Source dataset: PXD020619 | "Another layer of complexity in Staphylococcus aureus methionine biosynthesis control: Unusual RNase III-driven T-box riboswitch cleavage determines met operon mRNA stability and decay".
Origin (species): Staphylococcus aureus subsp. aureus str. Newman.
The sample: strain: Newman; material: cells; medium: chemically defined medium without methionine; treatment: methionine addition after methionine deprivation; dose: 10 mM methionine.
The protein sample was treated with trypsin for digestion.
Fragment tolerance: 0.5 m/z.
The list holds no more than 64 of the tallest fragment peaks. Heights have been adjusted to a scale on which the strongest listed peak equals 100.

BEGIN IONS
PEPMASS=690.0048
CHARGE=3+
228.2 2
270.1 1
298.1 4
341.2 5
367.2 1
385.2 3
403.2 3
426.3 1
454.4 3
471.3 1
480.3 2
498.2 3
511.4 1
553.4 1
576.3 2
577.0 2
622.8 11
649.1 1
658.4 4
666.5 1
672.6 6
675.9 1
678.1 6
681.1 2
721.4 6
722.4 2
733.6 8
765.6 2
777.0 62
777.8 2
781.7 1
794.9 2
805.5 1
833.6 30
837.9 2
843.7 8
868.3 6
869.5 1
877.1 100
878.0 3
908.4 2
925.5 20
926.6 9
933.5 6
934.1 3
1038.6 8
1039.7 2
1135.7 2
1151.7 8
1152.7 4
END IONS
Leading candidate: DSISISDDELESMIAHAVK[Label:13C(6)15N(2)]
Confidence in the match: 0.99
Modified residues: a heavy SILAC label on K19
Formula: C80[13C]6H142N20[15N]2O34S
Monoisotopic mass: 2066.9921 Da
Matched intensity: 63%
Bond coverage: 5 of 18
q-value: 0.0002
Organism: Staphylococcus aureus
Observed mass: 2066.993 Da
Stretches of unproven order: D1-S2, D7-K19
Interpreted peaks: [(877.1, "y16 2+"), (777.0, "y14 2+"), (833.6, "y15 2+"), (622.8, "y17 3+"), (733.6, "y13 2+"), (933.5, "y17 2+"), (298.1, "b3-H2O"), (385.2, "b4-H2O"), (498.2, "b5-H2O"), (403.2, "b4")]